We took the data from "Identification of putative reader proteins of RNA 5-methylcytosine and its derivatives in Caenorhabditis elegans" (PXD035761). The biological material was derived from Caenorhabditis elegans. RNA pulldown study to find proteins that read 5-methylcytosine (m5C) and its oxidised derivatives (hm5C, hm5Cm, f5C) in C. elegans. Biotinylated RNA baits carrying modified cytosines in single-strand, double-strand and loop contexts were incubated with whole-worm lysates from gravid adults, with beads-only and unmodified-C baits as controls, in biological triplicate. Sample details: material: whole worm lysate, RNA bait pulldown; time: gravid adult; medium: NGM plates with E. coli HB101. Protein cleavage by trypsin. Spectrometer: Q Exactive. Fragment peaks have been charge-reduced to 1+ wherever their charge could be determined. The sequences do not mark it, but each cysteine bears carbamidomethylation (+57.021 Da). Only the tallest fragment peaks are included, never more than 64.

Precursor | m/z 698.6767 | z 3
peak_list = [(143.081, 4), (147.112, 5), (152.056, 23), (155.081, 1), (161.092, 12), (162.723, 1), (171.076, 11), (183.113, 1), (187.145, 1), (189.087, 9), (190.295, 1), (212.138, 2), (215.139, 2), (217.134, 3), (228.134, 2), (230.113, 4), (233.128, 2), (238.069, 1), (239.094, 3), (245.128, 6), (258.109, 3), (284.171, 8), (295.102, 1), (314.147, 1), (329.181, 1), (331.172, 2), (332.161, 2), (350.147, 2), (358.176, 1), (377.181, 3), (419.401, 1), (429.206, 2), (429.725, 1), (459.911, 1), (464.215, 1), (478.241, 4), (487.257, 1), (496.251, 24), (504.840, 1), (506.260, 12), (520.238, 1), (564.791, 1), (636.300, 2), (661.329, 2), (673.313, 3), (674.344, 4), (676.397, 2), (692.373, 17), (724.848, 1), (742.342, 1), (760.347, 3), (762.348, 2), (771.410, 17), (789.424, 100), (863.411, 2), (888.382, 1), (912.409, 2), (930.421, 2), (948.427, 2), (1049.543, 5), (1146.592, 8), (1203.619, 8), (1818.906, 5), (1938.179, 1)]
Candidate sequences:
* TSSPFIEEGPPYPPVPDHK (near certain)
Matched intensity: 76%; Backbone bonds with an ion: 11 of 18; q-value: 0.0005; Protein: Serine/threonine-protein phosphatase Pgam5, mitochondrial (pgam-5, Q09422); Protein positions: 165-183
What each peak is:
mz,ion
147.112,y1
284.171,y2
496.251,y4
692.373,y6
789.424,y7
1049.543,y9
1146.592,y10
1203.619,y11
1818.906,y16
189.087,b2
520.238,b5
948.427,b9
478.241,y4-H2O
771.410,y7-H2O
564.791,y10-H2O 2+
171.076,b2-H2O
258.109,b3-H2O
930.421,b9-H2O
161.092,a2
155.081,int(GP)
217.134,int(PF-CO)
245.128,int(PF)
314.147,int(SPF-H2O)
332.161,int(SPF)
350.147,int(PDH)
358.176,int(PPY)
487.257,int(PFIE)
506.260,int(PPVPD)
673.313,int(PFIEEG)